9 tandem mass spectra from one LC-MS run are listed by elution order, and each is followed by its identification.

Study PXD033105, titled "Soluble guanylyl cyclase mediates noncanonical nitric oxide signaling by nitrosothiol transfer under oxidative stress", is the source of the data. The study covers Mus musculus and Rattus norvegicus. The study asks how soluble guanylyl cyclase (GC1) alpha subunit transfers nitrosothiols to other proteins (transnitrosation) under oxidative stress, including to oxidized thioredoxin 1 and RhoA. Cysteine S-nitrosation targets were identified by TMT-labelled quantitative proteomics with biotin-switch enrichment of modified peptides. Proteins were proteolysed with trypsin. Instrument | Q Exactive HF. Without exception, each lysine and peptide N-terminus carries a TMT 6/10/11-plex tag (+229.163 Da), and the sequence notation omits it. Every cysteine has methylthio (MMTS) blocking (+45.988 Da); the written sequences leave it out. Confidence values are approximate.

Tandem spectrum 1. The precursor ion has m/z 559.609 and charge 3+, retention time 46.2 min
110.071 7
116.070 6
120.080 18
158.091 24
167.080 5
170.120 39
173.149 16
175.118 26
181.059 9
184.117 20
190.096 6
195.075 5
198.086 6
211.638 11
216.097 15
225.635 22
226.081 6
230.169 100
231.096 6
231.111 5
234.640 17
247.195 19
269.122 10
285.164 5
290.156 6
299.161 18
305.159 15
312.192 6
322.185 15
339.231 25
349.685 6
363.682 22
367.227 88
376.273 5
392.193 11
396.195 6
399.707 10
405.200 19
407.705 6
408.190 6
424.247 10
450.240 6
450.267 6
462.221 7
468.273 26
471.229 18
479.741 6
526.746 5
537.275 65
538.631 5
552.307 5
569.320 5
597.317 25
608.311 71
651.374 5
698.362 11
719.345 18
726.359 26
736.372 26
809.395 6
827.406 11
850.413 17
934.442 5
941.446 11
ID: HTEETNQASQFR
Estimated confidence: 99%
Monoisotopic mass: 1675.8117 Da
Matched intensity: 78%
Fragment ions: [(230.17, "intact tag"), (367.23, "b1"), (608.31, "y5"), (537.28, "y4"), (726.36, "b4"), (175.12, "y1"), (736.37, "y6"), (468.27, "b2"), (339.23, "a1"), (597.32, "b3"), (158.09, "y1-NH3"), (363.68, "b4²⁺"), (225.64, "b2-H2O²⁺"), (184.12, "b1²⁺"), (405.20, "b5-H2O²⁺"), (719.35, "y6-NH3"), (120.08, "imm F"), (471.23, "b6²⁺"), (299.16, "b3²⁺"), (850.41, "y7"), (234.64, "b2²⁺"), (322.19, "y2"), (216.10, "int(TN)"), (305.16, "y2-NH3"), (698.36, "a4"), (827.41, "b5"), (941.45, "b6"), (110.07, "imm H"), (462.22, "b6-H2O²⁺"), (290.16, "b3-H2O²⁺"), (231.10, "int(TE)"), (809.40, "b5-H2O"), (450.24, "y3"), (450.27, "b2-H2O"), (198.09, "int(TN-H2O)"), (569.32, "a3"), (526.75, "b7-NH3²⁺")]

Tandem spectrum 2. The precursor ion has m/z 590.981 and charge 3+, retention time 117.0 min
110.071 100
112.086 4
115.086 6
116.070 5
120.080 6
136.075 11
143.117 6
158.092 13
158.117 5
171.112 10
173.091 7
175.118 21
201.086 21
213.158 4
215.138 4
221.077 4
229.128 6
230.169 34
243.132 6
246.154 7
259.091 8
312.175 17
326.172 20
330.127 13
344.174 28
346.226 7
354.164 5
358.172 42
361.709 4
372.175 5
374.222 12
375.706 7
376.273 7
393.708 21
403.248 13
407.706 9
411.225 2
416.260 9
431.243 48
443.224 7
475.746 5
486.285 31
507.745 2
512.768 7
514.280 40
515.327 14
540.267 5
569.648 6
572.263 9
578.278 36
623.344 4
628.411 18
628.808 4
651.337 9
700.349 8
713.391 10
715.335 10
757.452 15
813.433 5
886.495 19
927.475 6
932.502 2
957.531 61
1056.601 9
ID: GSGM[Oxidation]HVAEELVAVAR
Estimated confidence: 99%
Monoisotopic mass: 1769.9297 Da
Matched intensity: 75%
Source protein: Protein phosphatase 1F (Ppm1f, Q9WVR7)
Fragment ions: [(110.07, "imm H"), (957.53, "y9"), (431.24, "b3"), (358.17, "b5²⁺"), (514.28, "b4-CH4SO"), (578.28, "b4"), (230.17, "intact tag"), (175.12, "y1"), (201.09, "int(AE)"), (886.50, "y8"), (628.41, "y6"), (757.45, "y7"), (515.33, "y5"), (330.13, "int(AEE)"), (403.25, "a3"), (158.09, "y1-NH3"), (374.22, "b2"), (715.34, "b5"), (171.11, "int(VA)"), (416.26, "y4"), (1056.60, "y10"), (651.34, "b5-CH4SO"), (407.71, "b6²⁺"), (572.26, "b9²⁺"), (259.09, "int(EE)"), (173.09, "int(AE-CO)"), (443.22, "b7²⁺"), (346.23, "a2"), (246.15, "y2"), (229.13, "y2-NH3"), (569.65, "parent-CH4SO³⁺"), (143.12, "int(VA-CO)"), (243.13, "int(EL)"), (354.16, "int(EEL-H2O)"), (372.18, "int(EEL)"), (215.14, "int(EL-CO)"), (213.16, "int(LV)"), (628.81, "b10²⁺"), (112.09, "imm R-NH3"), (507.75, "b8²⁺")]

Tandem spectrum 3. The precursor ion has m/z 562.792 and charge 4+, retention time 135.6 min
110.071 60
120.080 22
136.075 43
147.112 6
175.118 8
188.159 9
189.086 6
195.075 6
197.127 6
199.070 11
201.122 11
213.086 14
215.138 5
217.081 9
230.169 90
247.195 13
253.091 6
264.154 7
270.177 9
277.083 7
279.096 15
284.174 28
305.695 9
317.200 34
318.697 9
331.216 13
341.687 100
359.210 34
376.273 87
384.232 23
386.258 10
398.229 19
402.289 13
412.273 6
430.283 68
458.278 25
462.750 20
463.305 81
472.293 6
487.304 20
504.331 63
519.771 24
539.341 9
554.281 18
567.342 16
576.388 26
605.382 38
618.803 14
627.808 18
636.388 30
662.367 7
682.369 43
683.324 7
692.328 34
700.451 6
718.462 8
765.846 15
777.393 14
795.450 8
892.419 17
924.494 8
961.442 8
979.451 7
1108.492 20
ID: SIHDIENSEEM[Oxidation]LTQK
Estimated confidence: 99%
Monoisotopic mass: 2247.1459 Da
Matched intensity: 65%
Source protein: Inhibitor of nuclear factor kappa-B kinase-interacting protein (Ikbip, Q5EAJ6)
Fragment ions: [(341.69, "b4²⁺"), (230.17, "intact tag"), (376.27, "y1"), (430.28, "b2"), (504.33, "y2"), (110.07, "imm H"), (682.37, "b4"), (605.38, "y3"), (692.33, "b10²⁺"), (317.20, "b1"), (284.17, "b3²⁺"), (519.77, "b7²⁺"), (462.75, "b6²⁺"), (487.30, "y2-NH3"), (398.23, "b5²⁺"), (554.28, "b8-H2O²⁺"), (627.81, "b9²⁺"), (567.34, "b3"), (765.85, "b11²⁺"), (618.80, "b9-H2O²⁺"), (402.29, "a2"), (199.07, "int(SE-H2O)"), (539.34, "a3"), (217.08, "int(SE)"), (795.45, "b5"), (924.49, "b6"), (718.46, "y4"), (277.08, "int(EM[Oxidation])"), (683.32, "b10-H2O²⁺"), (197.13, "int(LT-H2O)"), (700.45, "y4-H2O"), (412.27, "b2-H2O"), (253.09, "int(HD)"), (189.09, "int(SE-CO)"), (215.14, "int(LT)")]

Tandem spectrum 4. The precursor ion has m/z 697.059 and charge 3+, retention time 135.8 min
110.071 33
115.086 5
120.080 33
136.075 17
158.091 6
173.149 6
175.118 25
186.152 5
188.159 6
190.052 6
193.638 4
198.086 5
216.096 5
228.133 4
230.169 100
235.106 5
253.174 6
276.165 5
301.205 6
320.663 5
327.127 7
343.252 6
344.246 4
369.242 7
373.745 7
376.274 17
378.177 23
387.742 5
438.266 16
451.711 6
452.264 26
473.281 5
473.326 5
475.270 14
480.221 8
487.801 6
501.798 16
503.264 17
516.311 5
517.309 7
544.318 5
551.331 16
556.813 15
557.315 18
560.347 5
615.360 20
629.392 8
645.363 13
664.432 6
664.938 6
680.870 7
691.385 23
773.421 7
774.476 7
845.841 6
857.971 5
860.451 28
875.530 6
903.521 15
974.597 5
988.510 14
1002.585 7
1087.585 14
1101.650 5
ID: RFIQEVVQSQQAAVTR
Estimated confidence: 99%
Monoisotopic mass: 2088.1643 Da
Matched intensity: 58%
Source protein: Rho guanine nucleotide exchange factor 1 (Arhgef1, Q9Z1I6)
Fragment ions: [(230.17, "intact tag"), (120.08, "imm F"), (860.45, "y8"), (452.26, "b5²⁺"), (175.12, "y1"), (691.39, "parent-NH3³⁺"), (615.36, "b8²⁺"), (551.33, "b7²⁺"), (501.80, "b6²⁺"), (903.52, "b5"), (1087.59, "y10"), (988.51, "y9"), (645.36, "y6"), (629.39, "b3-NH3"), (517.31, "y5"), (773.42, "y7"), (1002.59, "b6"), (774.48, "b4"), (158.09, "y1-NH3"), (875.53, "a5"), (216.10, "int(QS)"), (1101.65, "b7"), (857.97, "b13²⁺"), (387.74, "b4²⁺"), (516.31, "b2-NH3"), (974.60, "a6"), (276.17, "y2"), (198.09, "int(QS-H2O)"), (228.13, "int(VQ)"), (193.64, "b1²⁺")]

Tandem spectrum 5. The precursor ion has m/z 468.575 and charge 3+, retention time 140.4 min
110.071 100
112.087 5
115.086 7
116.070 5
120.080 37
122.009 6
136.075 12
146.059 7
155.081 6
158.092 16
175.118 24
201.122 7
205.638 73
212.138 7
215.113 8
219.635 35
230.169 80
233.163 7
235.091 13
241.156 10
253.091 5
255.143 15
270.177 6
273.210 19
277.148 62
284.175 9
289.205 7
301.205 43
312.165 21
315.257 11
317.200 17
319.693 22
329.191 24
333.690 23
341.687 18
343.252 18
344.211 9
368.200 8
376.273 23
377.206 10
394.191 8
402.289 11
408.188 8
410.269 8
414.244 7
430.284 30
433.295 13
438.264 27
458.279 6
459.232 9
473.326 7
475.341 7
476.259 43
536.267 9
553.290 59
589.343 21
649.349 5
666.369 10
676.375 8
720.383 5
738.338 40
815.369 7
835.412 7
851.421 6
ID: AHDLCLFGPR
Estimated confidence: 99%
Monoisotopic mass: 1402.7053 Da
Matched intensity: 63%
Source protein: Gamma-interferon-inducible lysosomal thiol reductase (Ifi30, Q499T2)
Fragment ions: [(110.07, "imm H"), (230.17, "intact tag"), (277.15, "b3²⁺"), (553.29, "b3"), (476.26, "y4"), (301.21, "b1"), (738.34, "y6"), (120.08, "imm F"), (219.64, "b2²⁺"), (438.26, "b2"), (175.12, "y1"), (329.19, "y3"), (333.69, "b4²⁺"), (312.17, "y3-NH3"), (589.34, "y5"), (273.21, "a1"), (158.09, "y1-NH3"), (255.14, "y2-NH3"), (666.37, "b4"), (459.23, "y4-NH3"), (410.27, "a2"), (408.19, "b5²⁺"), (815.37, "b5"), (155.08, "int(GP)"), (851.42, "y7"), (112.09, "imm R-NH3"), (253.09, "int(HD)")]

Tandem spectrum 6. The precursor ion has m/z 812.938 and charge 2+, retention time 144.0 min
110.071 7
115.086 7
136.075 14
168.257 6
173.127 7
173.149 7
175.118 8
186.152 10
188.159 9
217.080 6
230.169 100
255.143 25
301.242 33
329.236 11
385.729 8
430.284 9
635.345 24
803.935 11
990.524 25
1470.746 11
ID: VTGSSITDLYSPR
Estimated confidence: 90%
Monoisotopic mass: 1623.8671 Da
Matched intensity: 79%
Fragment ions: [(230.17, "intact tag"), (301.24, "a1"), (990.52, "b8"), (255.14, "y2-NH3"), (635.35, "y5"), (136.08, "imm Y"), (329.24, "b1"), (803.94, "parent-H2O²⁺"), (430.28, "b2"), (175.12, "y1"), (217.08, "int(TD)")]

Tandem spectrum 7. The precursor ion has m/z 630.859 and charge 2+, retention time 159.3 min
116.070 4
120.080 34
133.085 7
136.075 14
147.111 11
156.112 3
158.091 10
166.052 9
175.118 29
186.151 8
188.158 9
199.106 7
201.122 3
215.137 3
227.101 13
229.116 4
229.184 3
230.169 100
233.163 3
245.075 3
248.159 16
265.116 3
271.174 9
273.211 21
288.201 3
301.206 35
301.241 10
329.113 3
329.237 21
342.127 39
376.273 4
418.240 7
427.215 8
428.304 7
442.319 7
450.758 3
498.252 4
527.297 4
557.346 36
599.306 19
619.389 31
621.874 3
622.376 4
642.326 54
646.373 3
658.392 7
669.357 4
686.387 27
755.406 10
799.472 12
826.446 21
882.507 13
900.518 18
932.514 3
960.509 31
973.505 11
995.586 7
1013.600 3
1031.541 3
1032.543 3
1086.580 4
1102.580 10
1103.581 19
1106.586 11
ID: APEDLAFLR
Estimated confidence: 99%
Monoisotopic mass: 1259.7077 Da
Matched intensity: 53%
Source protein: Mannosyl-oligosaccharide glucosidase (Mogs, O88941)
Fragment ions: [(230.17, "intact tag"), (642.33, "b4"), (342.13, "int(PED)"), (301.21, "b1"), (120.08, "imm F"), (619.39, "y5"), (960.51, "y8"), (175.12, "y1"), (273.21, "a1"), (826.45, "b6"), (973.51, "b7"), (755.41, "b5"), (158.09, "y1-NH3"), (271.17, "y2-NH3"), (418.24, "y3-NH3"), (527.30, "b3"), (288.20, "y2")]

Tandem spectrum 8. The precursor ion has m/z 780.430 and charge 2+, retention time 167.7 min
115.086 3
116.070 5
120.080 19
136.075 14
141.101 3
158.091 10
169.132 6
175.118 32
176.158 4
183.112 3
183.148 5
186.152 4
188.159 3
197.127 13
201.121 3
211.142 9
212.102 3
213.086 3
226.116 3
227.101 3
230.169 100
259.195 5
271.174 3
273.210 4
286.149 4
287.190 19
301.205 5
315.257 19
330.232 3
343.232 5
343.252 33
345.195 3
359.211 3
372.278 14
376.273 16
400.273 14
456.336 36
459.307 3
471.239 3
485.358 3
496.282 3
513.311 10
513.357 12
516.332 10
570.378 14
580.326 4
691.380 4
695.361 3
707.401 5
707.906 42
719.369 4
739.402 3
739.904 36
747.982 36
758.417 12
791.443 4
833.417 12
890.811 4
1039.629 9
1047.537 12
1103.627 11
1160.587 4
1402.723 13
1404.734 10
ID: GLLGCNITPLQR
Estimated confidence: 99%
Monoisotopic mass: 1558.8526 Da
Matched intensity: 38%
Source protein: 26S proteasome non-ATPase regulatory subunit 9 (Psmd9, Q9WTV5)
Fragment ions: [(230.17, "intact tag"), (175.12, "y1"), (287.19, "b1"), (570.38, "b4"), (400.27, "b2"), (372.28, "a2"), (833.42, "b6"), (1047.54, "b8"), (513.36, "b3"), (513.31, "y4"), (158.09, "y1-NH3"), (259.20, "a1"), (286.15, "y2-NH3"), (1160.59, "y10"), (691.38, "a5"), (719.37, "b5"), (496.28, "y4-NH3"), (485.36, "a3")]

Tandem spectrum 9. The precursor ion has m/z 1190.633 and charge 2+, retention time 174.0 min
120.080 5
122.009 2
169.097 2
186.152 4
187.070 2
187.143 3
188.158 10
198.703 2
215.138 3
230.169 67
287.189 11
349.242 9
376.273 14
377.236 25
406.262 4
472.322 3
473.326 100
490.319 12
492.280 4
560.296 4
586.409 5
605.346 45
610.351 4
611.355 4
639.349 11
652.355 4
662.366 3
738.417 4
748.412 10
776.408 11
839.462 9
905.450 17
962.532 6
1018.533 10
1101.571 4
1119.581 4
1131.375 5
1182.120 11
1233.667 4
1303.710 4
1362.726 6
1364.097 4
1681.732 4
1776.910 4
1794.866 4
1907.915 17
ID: FLDGNELTLADCNLLPK
Estimated confidence: 99%
Monoisotopic mass: 2379.2584 Da
Matched intensity: 78%
Fragment ions: [(473.33, "y2"), (230.17, "intact tag"), (605.35, "b3"), (377.24, "b1"), (1907.92, "b15"), (905.45, "b6"), (376.27, "y1"), (490.32, "b2"), (776.41, "b5"), (1182.12, "parent-NH3²⁺"), (748.41, "a5"), (1018.53, "b7"), (349.24, "a1"), (1362.73, "y10"), (962.53, "y6"), (586.41, "y3"), (120.08, "imm F"), (1119.58, "b8"), (1101.57, "b8-H2O"), (1303.71, "b10"), (662.37, "b4"), (187.14, "int(LT-CO)"), (215.14, "int(LT)"), (187.07, "int(AD)")]